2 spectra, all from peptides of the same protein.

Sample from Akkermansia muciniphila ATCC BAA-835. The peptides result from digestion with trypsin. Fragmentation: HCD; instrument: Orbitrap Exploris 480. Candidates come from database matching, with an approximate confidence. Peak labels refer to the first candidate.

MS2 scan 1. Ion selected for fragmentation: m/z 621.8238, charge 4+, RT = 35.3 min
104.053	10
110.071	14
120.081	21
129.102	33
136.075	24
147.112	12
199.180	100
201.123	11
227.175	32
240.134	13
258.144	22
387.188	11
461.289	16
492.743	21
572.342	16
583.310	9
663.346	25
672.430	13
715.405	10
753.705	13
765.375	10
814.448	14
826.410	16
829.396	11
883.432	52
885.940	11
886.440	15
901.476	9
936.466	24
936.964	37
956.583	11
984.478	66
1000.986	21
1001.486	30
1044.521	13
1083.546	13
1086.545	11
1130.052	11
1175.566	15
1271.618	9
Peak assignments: 147.112 y1 | 461.289 y3 | 663.346 y5 | 826.410 y6 | 883.432 y7 | 984.478 y8 | 492.743 y8²⁺ | 1083.546 y9 | 1271.618 y11 | 829.396 y14²⁺ | 885.940 y15²⁺ | 936.466 y16²⁺ | 1000.986 y17²⁺ | 227.175 b2 | 129.102 y1-H2O | 199.180 a2 | 201.123 internal LS | 240.134 internal EK-H2O | 258.144 internal EK | 387.188 internal EKE | 104.053 immonium M | 136.075 immonium Y | 886.440 y15²⁺+i | 936.964 y16²⁺+i | 1001.486 y17²⁺+i
What it could be: {"ILSGLETLEKEGMVTGYSDWKK": "very high, 99%"}

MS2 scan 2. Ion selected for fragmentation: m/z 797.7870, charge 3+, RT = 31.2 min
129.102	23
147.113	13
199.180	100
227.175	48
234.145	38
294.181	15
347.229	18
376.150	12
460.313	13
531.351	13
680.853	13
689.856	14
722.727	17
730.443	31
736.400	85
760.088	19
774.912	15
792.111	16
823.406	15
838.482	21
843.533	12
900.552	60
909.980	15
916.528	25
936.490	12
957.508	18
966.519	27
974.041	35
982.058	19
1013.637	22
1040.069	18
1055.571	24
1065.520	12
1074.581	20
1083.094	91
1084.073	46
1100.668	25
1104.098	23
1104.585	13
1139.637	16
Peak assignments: 147.113 y1 | 234.145 y2 | 347.229 y3 | 460.313 y4 | 531.351 y5 | 730.443 y7 | 843.533 y8 | 900.552 y9 | 1013.637 y10 | 1100.668 y11 | 982.058 y19²⁺ | 1083.094 y21²⁺ | 1139.637 y22²⁺ | 760.088 y22³⁺ | 227.175 b2 | 936.490 b9 | 689.856 b13²⁺ | 774.912 b15²⁺ | 966.519 b19²⁺ | 129.102 y1-H2O | 1074.581 y21-NH3²⁺ | 680.853 b13-H2O²⁺ | 957.508 b19-H2O²⁺ | 199.180 a2 | 792.111 p-NH3³⁺
What it could be: {"ILSDGKQGHLNQSLGLAQALISK": "very high, 99%"}

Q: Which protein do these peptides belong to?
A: Nucleoside-diphosphate sugar epimerase (Amuc_0441, B2UNG7).

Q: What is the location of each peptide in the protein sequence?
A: ILSDGKQGHLNQSLGLAQALISK (5-27), ILSGLETLEKEGMVTGYSDWKK (253-274).

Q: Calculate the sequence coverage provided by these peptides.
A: That is 45 of 307 residues, so 15%.